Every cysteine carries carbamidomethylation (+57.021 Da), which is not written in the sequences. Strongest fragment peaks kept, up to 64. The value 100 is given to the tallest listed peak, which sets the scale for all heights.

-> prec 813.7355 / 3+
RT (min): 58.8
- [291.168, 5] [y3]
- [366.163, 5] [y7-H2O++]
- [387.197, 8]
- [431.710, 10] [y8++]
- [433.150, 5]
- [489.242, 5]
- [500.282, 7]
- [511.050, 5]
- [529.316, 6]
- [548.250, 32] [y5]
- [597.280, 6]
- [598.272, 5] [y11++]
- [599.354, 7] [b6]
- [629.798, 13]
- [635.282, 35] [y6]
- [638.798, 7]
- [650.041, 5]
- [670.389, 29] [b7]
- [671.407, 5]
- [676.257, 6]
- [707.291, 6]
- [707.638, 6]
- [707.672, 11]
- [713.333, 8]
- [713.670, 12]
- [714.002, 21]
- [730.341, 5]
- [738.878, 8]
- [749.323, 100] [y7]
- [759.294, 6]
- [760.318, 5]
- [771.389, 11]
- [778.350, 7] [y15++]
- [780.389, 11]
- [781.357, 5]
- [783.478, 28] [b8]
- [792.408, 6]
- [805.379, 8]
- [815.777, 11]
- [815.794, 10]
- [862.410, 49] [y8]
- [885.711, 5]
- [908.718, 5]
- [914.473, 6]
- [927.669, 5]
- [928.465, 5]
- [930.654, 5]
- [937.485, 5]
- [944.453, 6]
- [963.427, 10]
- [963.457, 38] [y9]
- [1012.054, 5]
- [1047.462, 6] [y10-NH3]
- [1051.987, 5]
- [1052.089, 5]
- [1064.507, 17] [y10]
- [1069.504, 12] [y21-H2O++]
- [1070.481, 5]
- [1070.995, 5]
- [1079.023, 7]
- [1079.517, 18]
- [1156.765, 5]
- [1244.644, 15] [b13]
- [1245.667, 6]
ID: IGIPFAAITTDSGMTTLNSPCSGK (confident, 99%)
Modified residues: only the fixed ones
Chemical formula: C104H171N27O36S2
Calculated mass: 2438.1821 Da
Mass error: +1.0 ppm
Bonds covered: 12 of 23
Neutral mass: 2438.185 Da
Residues the ladder does not order: I1-A6, T10-G13, P20-C21, S22-K24

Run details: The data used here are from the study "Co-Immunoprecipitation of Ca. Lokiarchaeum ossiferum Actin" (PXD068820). The sample material stems from Candidatus Lokiarchaeum ossiferum. enzyme=trypsin. The instrument used was timsTOF HT.